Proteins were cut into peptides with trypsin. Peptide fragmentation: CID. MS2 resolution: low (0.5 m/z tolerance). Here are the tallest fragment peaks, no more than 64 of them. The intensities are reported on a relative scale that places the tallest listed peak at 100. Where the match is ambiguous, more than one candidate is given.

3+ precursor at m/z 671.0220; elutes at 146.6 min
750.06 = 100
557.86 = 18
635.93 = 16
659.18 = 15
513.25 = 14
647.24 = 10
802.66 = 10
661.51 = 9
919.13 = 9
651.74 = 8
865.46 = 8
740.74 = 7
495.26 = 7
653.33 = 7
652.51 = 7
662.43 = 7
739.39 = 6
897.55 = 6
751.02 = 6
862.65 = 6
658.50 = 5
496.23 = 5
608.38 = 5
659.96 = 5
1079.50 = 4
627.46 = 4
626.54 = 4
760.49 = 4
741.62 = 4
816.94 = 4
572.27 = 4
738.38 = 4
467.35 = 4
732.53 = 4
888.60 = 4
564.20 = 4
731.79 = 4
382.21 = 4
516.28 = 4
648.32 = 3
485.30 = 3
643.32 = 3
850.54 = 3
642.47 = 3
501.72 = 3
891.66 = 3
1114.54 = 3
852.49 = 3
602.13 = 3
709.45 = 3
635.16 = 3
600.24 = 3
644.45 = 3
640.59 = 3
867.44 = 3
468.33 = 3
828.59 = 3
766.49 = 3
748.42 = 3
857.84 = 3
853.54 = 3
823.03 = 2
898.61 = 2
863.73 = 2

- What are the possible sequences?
  EVNGIPVSTPEQLMDIIR, firm

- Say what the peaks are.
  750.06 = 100 y13^2+
557.86 = 18 y9^2+
635.93 = 16 n/a
659.18 = 15 n/a
513.25 = 14 b5
647.24 = 10 y5
802.66 = 10 n/a
661.51 = 9 n/a
919.13 = 9 b17^2+
651.74 = 8 n/a
865.46 = 8 n/a
740.74 = 7 n/a
495.26 = 7 n/a
653.33 = 7 n/a
652.51 = 7 n/a
662.43 = 7 n/a
739.39 = 6 n/a
897.55 = 6 b9
751.02 = 6 n/a
862.65 = 6 n/a
658.50 = 5 n/a
496.23 = 5 n/a
608.38 = 5 n/a
659.96 = 5 n/a
1079.50 = 4 n/a
627.46 = 4 n/a
626.54 = 4 n/a
760.49 = 4 y6
741.62 = 4 n/a
816.94 = 4 n/a
572.27 = 4 n/a
738.38 = 4 n/a
467.35 = 4 n/a
732.53 = 4 n/a
888.60 = 4 y7
564.20 = 4 n/a
731.79 = 4 n/a
382.21 = 4 n/a
516.28 = 4 y4
648.32 = 3 y5 iso1
485.30 = 3 n/a
643.32 = 3 n/a
850.54 = 3 n/a
642.47 = 3 n/a
501.72 = 3 n/a
891.66 = 3 n/a
1114.54 = 3 y9
852.49 = 3 n/a
602.13 = 3 n/a
709.45 = 3 b7
635.16 = 3 n/a
600.24 = 3 n/a
644.45 = 3 n/a
640.59 = 3 n/a
867.44 = 3 n/a
468.33 = 3 n/a
828.59 = 3 n/a
766.49 = 3 n/a
748.42 = 3 n/a
857.84 = 3 n/a
853.54 = 3 n/a
823.03 = 2 n/a
898.61 = 2 b9 iso1
863.73 = 2 n/a